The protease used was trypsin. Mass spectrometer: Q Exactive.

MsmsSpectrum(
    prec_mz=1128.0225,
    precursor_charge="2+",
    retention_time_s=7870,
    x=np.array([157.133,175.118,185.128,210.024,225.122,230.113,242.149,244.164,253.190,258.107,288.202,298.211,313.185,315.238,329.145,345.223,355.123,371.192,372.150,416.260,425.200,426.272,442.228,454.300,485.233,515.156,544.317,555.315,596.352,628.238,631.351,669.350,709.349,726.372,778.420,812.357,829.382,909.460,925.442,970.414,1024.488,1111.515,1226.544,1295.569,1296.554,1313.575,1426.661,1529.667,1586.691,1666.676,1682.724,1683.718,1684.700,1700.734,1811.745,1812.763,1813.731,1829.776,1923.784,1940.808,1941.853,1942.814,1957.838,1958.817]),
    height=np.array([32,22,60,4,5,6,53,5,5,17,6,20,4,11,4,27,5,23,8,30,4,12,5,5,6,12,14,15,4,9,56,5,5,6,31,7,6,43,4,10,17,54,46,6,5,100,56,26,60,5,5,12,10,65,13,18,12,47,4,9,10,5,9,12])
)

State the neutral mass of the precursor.
With 1.00728 as the proton mass, (m/z − 1.00728) × 2 = 2254.030 Da.

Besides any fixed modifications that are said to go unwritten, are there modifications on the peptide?
No modifications to list.

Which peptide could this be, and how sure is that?
AILQENGCLSDSDMFSQAGLR, probability 99%

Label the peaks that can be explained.
1313.575: y12
1700.734: y16
185.128: b2
1586.691: y15
631.351: y6
1426.661: y13
1111.515: y10
242.149: internal LQ
1829.776: y17
1226.544: y11
909.460: y8
157.133: a2
778.420: y7
416.260: y4
345.223: y3
1529.667: y14
371.192: internal LQE
175.118: y1
298.211: b3
1812.763: y17-NH3
258.107: internal QE
1024.488: y9
555.315: b5
544.317: y5
426.272: b4
1683.718: y16-NH3
970.414: y18-H2O++
1957.838: y18
1940.808: y18-NH3
372.150: internal QEN
812.357: b8-NH3
288.202: y2
829.382: b8
726.372: b7
230.113: internal QE-CO
485.233: internal LQEN
1295.569: y12-H2O
709.349: b7-NH3
669.350: b6
1682.724: y16-H2O
1296.554: y12-NH3
925.442: b9-NH3

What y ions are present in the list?
y1, y2, y3, y4, y5, y6, y7, y8, y9, y10, y11, y12, y13, y14, y15, y16, y17 and y18.

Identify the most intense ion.
Peak m/z 1313.575 -> y12: the last 12 residues (SDSDMFSQAGLR), charge 1+.

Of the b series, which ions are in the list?
b2, b3, b4, b5, b6, b7 and b8.